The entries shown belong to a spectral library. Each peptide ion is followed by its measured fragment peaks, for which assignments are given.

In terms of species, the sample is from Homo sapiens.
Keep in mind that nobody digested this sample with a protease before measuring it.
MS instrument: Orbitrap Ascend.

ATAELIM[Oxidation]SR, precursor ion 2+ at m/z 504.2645
110.060 24
127.087 32
129.102 230
130.086 24
132.102 23
145.097 57 (a2)
147.113 24
155.082 61 (b2-H2O)
173.093 72 (b2)
181.097 24
201.087 39
226.119 67 (b3-H2O)
229.155 264
243.117 24
248.160 38
254.161 29
262.152 23 (y2)
281.052 27
300.192 51
303.215 23
314.172 28
330.203 28
373.173 28 (b4)
390.213 25
396.235 38
409.187 68 (y3)
416.038 23
458.273 73 (y4-CH4SO)
487.240 32
495.773 45
522.271 197 (y4)
534.305 35
563.098 41
565.346 58
571.357 56 (y5-CH4SO)
591.329 69
599.117 26
635.355 225 (y5)
660.384 54
662.400 528
678.368 79
689.277 87
700.399 63 (y6-CH4SO)
719.423 944
722.370 45
731.461 38
735.388 57
751.423 116
759.453 67
761.409 31
764.398 200 (y6)
771.437 131 (y7-CH4SO)
776.411 54
777.377 34
779.418 295
823.391 57
835.435 300 (y7)
850.462 999
850.562 23
877.452 32
971.522 59
1006.533 332
1006.613 238
1069.596 70
Confidence: 99%

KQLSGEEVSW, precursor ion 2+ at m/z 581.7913
110.072 88
120.081 71
129.103 131
135.035 124
136.076 156
146.061 78
153.897 54
159.092 278 (imm(W))
161.114 58
166.087 115
182.081 61
184.074 173
187.086 69 (y1-H2O)
188.071 904
205.097 457 (y1)
211.097 133
217.135 83
246.123 123
253.119 74
292.130 991 (y2)
320.463 82
370.246 120 (b3)
379.991 65
405.225 100
429.364 63
441.248 75
442.409 74
459.744 87
492.294 133
515.788 74
528.233 85
532.781 92
546.245 92
564.260 139
564.415 152
573.304 114
624.385 96
643.341 113 (b6)
672.335 203
677.401 149
697.793 105
708.705 111
733.382 93
772.383 559 (b7)
794.306 113
871.455 999 (b8)
899.473 117
910.513 150
917.464 270
940.478 261 (b9-H2O)
958.481 696 (b9)
963.665 118
1048.535 106
Confidence: 99%

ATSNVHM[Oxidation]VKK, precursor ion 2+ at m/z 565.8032
129.102 45 (y1-H2O)
130.086 23 (y1-NH3)
145.097 18 (a2)
147.113 28 (y1)
173.093 12 (b2)
242.114 14 (b3-H2O)
275.208 14 (y2)
374.166 11 (b4)
436.247 10 (y7++)
470.756 17 (y8-H2O++)
473.236 15 (b5)
504.277 42
506.775 11
515.780 12
521.316 14 (y4)
524.799 14
535.783 13
547.794 21
548.286 21
556.305 17
594.374 22 (y5-CH4SO)
610.292 13 (b6)
625.341 30
658.371 49 (y5)
757.329 10 (b7)
757.438 15 (y6)
792.403 14 (b8-CH4SO)
856.401 31 (b8)
871.479 13 (y7)
894.517 28 (y8-CH4SO)
958.514 152 (y8)
973.508 12
984.492 20 (b9)
995.564 29 (y9-CH4SO)
1059.561 48 (y9)
1066.601 175
1109.063 10
1112.591 145
1129.604 999
Confidence: 99%

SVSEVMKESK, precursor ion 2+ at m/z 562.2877
114.091 11
130.086 12 (y1-NH3)
136.076 13
147.113 10 (y1)
159.113 317 (a2)
173.128 12
187.108 53 (b2)
189.087 20 (int SE-CO)
201.124 13
217.082 26 (int SE)
234.145 63 (y2)
257.197 30
260.143 15 (int MK)
274.140 19 (b3)
316.151 23 (int VSE)
345.177 16 (y3-H2O)
363.188 19 (y3)
385.172 17 (b4-H2O)
403.183 17 (b4)
490.226 10
491.282 31 (y4)
622.323 93 (y5)
646.319 14
686.319 10
704.328 41
721.391 107 (y6)
761.341 33
791.358 19
824.448 78
850.434 53 (y7)
890.431 55 (b8)
919.455 31 (y8-H2O)
920.510 48
924.406 50
937.467 731 (y8)
937.533 637
977.460 15 (b9)
1010.514 47
1025.456 12
1036.533 33 (y9)
1105.558 64
1123.579 999
Confidence: 99%